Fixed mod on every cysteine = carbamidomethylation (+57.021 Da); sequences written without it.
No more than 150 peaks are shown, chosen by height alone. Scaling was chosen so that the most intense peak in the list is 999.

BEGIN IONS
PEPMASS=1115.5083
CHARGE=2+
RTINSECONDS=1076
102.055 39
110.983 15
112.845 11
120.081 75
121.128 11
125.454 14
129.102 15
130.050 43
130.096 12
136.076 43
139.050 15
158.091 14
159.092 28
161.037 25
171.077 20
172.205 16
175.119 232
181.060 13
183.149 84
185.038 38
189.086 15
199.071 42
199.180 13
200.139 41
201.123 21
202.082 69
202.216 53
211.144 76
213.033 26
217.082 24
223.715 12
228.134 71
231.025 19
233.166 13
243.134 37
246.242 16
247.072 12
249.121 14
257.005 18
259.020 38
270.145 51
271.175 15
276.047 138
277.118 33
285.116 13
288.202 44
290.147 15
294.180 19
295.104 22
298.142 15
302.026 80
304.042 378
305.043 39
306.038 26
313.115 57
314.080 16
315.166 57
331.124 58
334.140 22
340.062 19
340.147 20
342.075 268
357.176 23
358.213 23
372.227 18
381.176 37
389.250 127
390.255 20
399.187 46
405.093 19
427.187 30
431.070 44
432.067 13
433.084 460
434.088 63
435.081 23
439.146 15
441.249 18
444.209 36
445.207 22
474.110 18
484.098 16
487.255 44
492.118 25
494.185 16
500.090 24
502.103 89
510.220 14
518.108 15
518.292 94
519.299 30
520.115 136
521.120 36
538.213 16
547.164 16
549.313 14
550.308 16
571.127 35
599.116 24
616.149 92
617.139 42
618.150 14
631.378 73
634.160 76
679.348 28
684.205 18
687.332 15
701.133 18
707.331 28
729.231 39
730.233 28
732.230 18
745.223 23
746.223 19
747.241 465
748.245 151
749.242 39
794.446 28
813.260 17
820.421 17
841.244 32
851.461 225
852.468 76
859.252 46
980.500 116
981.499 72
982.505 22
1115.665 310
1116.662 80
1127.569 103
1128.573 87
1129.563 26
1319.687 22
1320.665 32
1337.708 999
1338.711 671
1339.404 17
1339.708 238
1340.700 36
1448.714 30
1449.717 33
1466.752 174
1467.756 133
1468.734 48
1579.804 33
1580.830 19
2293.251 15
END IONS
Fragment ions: 175.119: y1; 288.202: y2; 389.250: y3; 518.292: y4; 631.378: y5; 794.446: y6; 851.461: y7; 980.500: y8; 1127.569: y9; 1337.708: y11; 1466.752: y12; 158.091: y1-NH3; 271.175: y2-NH3; 372.227: y3-NH3; 1319.687: y11-H2O; 1449.717: y12-NH3; 634.160: b5-NH3; 747.241: b6-NH3; 183.149: internal-PL-CO; 189.086: internal-ES-CO; 199.071: internal-ES-H2O; 200.139: internal-NL-CO; 202.082: internal-SN; 211.144: internal-PL; 217.082: internal-ES; 228.134: internal-NL; 243.134: internal-LE; 249.121: internal-FE-CO; 277.118: internal-FE; 313.115: internal-ESN-H2O; 315.166: internal-SNL; 331.124: internal-ESN; 334.140: internal-FEG; 357.176: internal-NLE; 358.213: internal-PLF; 444.209: internal-ESNL; 487.255: internal-EPLF; 102.055: imm. E; 120.081: imm. F; 136.076: imm. Y; 390.255: y3 isotope; 519.299: y4 isotope; 748.245: b6-NH3 isotope; 749.242: b6-NH3 2nd isotope; 852.468: y7 isotope; 981.499: y8 isotope; 982.505: y8 2nd isotope; 1128.573: y9 isotope; 1338.711: y11 isotope; 1339.708: y11 2nd isotope; 1340.700: y11 3rd isotope; 1467.756: y12 isotope
Candidate peptides: {"CCESNLEPLFEGYIETLR": 0.99}
Chemical formula: C96H148N24O33S2 | Monoisotopic mass: 2229.0082 Da | Precursor mass error: -2.8 ppm | Matched intensity: 57% | Cleavages seen: 11 of 17 | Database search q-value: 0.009 | Observed mass: 2229.002 Da | Termini: one end was not made by the enzyme | Order taken from the database: C1-L6, P8-L9

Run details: Digestion enzyme: trypsin. The spectra were recorded on Q Exactive.